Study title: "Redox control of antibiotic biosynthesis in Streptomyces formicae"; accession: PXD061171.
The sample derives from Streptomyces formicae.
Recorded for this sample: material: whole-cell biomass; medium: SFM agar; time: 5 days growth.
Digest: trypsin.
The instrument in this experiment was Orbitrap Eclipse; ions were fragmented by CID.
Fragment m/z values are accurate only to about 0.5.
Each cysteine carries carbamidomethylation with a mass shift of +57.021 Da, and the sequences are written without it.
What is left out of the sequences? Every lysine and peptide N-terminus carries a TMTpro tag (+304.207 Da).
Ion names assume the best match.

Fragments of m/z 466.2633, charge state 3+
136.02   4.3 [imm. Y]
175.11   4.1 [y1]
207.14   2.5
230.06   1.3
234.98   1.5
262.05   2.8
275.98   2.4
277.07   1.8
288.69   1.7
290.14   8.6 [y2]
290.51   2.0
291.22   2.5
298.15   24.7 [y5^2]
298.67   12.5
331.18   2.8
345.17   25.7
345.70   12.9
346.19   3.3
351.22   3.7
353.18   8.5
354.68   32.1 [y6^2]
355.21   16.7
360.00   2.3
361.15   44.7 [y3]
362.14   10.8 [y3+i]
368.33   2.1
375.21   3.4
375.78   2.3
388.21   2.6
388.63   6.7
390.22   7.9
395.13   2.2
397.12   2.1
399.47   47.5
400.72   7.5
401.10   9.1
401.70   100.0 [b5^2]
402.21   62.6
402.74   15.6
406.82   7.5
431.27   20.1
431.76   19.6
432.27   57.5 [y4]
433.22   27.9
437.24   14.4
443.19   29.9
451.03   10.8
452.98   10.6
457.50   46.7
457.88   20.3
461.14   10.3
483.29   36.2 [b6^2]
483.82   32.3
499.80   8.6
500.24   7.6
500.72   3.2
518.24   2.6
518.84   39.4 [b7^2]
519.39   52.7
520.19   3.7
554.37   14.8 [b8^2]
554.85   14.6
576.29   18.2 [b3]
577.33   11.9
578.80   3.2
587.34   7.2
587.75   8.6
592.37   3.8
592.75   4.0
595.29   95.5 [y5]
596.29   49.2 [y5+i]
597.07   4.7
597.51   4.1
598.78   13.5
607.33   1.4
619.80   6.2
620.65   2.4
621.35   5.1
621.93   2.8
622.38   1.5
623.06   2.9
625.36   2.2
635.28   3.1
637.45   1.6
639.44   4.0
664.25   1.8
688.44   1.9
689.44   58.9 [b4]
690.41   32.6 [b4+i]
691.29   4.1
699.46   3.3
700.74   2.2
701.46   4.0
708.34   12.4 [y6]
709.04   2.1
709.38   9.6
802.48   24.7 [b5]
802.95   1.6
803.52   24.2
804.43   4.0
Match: AEALLYAADR
Probability correct: 99%
Next best: n/a
Mods: only the fixed ones
Formula: C56[13C]7H102N14[15N]2O19
Theoretical neutral mass: 1395.7683 Da
Precursor error: -0.1 ppm
Source protein: Thymidylate kinase (tmk, A0A291QD58)
Position in protein: 571-580
Protein's organism: Streptomyces formicae
Neutral mass: 1395.768 Da
Residues the ladder does not order: A1-A3